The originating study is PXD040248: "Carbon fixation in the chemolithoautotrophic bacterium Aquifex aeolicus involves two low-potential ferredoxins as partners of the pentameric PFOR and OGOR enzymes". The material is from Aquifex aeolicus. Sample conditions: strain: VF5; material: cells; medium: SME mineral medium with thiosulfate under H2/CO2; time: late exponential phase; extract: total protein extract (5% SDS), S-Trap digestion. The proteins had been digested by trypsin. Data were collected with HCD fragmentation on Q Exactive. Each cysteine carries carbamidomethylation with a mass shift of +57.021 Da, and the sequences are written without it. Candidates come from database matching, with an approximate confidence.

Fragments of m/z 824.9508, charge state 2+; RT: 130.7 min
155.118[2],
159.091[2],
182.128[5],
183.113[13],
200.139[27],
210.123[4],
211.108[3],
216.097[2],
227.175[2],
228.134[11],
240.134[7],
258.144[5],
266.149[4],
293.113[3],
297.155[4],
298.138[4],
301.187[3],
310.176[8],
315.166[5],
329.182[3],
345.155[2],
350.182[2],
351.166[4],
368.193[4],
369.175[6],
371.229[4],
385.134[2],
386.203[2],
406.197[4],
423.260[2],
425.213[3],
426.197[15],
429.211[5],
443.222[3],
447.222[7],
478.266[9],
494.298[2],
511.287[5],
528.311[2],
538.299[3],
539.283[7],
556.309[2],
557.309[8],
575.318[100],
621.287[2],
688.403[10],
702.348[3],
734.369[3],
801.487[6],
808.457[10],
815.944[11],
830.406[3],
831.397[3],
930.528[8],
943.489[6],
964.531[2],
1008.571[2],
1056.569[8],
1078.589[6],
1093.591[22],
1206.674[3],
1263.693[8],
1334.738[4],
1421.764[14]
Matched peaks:
* 310.176 = y2
* 478.266 = y4
* 575.318 = y5
* 688.403 = y6
* 801.487 = y7
* 930.528 = y8
* 1093.591 = y9
* 1206.674 = y10
* 1263.693 = y11
* 1334.738 = y12
* 1421.764 = y13
* 228.134 = b2
* 315.166 = b3
* 386.203 = b4
* 443.222 = b5
* 556.309 = b6
* 210.123 = b2-H2O
* 211.108 = b2-NH3
* 297.155 = b3-H2O
* 298.138 = b3-NH3
* 368.193 = b4-H2O
* 369.175 = b4-NH3
* 425.213 = b5-H2O
* 426.197 = b5-NH3
* 538.299 = b6-H2O
* 539.283 = b6-NH3
* 702.348 = b7-NH3
* 830.406 = b8-H2O
* 943.489 = b9-H2O
* 1056.569 = b10-H2O
* 200.139 = a2
* 528.311 = a6
* 815.944 = prec-H2O^2+
* 216.097 = internal-SAG
* 227.175 = internal-LL
* 266.149 = internal-PPA
* 293.113 = internal-YE
* 329.182 = internal-SAGI
* 406.197 = internal-IYE
* 429.211 = internal-PPAY
Sequences that fit:
- QVSAGIYELLPPAYK (99%)
Modifications: none; Elemental formula: C78H121N17O22; Precursor error: -0.1 ppm; Share of listed intensity explained: 77%; Protein: Proline--tRNA ligase (proS, O66690); Residues: 34-48; Measured neutral mass: 1647.887 Da; Order taken from the database: Q1-V2, P12-A13, Y14-K15
Probable second peptide in the scan: GSILILTHENPDGDSLGSGLALYK/3 at m/z 824.10, with b3 258.144, b4 371.229, y3 423.260, y4 494.298, y8 808.457, y10 1008.571, b10 1078.589